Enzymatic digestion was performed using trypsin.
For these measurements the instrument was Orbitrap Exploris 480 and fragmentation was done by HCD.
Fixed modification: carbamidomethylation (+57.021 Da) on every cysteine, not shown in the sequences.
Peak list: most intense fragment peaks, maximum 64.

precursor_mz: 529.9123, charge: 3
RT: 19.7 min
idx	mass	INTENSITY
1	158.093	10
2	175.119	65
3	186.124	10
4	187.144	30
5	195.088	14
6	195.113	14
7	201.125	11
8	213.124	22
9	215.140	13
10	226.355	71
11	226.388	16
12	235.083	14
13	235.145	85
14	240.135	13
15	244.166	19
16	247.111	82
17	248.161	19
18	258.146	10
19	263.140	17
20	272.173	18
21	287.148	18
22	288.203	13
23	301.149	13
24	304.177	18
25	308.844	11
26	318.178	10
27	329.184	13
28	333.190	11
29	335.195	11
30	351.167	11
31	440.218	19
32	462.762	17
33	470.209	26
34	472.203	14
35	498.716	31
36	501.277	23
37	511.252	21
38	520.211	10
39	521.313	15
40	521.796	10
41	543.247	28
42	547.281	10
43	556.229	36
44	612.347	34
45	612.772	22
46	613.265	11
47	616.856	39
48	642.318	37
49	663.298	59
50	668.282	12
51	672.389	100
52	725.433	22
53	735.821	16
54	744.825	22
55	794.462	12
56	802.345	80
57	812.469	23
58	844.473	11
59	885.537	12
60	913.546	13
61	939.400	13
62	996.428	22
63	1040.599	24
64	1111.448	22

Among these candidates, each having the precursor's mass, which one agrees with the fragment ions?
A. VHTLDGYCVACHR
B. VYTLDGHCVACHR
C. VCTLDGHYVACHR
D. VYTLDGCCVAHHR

Chosen: B (VYTLDGHCVACHR).

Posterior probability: 99%
Marked peaks:
| m/z | ion |
|---|---|
| 158.093 | y(1)-NH3 |
| 175.119 | y(1) |
| 235.145 | a(2) |
| 263.140 | b(2) |
| 470.209 | y(7)^2+ |
| 472.203 | y(3) |
| 498.716 | y(8)^2+ |
| 543.247 | y(4) |
| 556.229 | y(9)^2+ |
| 612.772 | y(10)^2+ |
| 642.318 | y(5) |
| 663.298 | y(11)^2+ |
| 735.821 | y(12)-H2O^2+ |
| 744.825 | y(12)^2+ |
| 802.345 | y(6) |
| 939.400 | y(7) |
| 996.428 | y(8) |
| 1111.448 | y(9) |